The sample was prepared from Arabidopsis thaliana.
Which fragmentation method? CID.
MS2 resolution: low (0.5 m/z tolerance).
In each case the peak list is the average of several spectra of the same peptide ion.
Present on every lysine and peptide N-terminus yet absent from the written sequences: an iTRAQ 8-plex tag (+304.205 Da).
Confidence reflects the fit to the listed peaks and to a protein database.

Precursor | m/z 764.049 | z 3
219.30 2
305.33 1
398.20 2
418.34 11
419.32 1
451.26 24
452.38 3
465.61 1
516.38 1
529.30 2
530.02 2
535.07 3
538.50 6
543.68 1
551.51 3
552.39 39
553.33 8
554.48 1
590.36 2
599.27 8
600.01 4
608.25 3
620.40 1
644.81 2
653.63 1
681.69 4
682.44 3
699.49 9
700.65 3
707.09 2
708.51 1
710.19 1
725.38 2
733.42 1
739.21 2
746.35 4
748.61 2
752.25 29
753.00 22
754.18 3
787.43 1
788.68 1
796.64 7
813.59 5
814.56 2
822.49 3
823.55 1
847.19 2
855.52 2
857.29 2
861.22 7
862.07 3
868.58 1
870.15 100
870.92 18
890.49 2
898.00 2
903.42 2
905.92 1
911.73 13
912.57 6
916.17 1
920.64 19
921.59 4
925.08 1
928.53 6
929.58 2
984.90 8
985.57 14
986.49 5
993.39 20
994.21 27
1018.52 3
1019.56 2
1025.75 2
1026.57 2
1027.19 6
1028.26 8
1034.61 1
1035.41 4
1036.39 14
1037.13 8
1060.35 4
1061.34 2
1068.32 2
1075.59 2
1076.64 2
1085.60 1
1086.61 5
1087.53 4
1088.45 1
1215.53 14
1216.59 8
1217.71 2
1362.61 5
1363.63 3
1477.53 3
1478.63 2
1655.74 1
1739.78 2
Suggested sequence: ISDSDYTEFDNFTK [near certain]
PTMs: only the fixed ones
Chemical formula: C88[13C]14H152N22[15N]2O35
Calculated monoisotopic mass: 2289.1262 Da
Share of listed intensity explained: 52%
Bond coverage: 10 of 13
Order taken from the database: S2-D5
Peak annotations:
418.34 b1
419.32 b1 isotope
451.26 y1
452.38 y1 isotope
538.50 y6²⁺
552.39 y2
553.33 y2 isotope
599.27 b8-H2O²⁺
608.25 b8²⁺
699.49 y3
700.65 y3 isotope
813.59 y4
814.56 y4 isotope
822.49 b5
823.55 b5 isotope
870.15 b12²⁺
911.73 b13-H2O²⁺
920.64 b13²⁺
928.53 y5
929.58 y5 isotope
985.57 b6
986.49 b6 isotope
1075.59 y6
1076.64 y6 isotope
1086.61 b7
1087.53 b7 isotope
1215.53 b8
1216.59 b8 isotope
1362.61 b9
1363.63 b9 isotope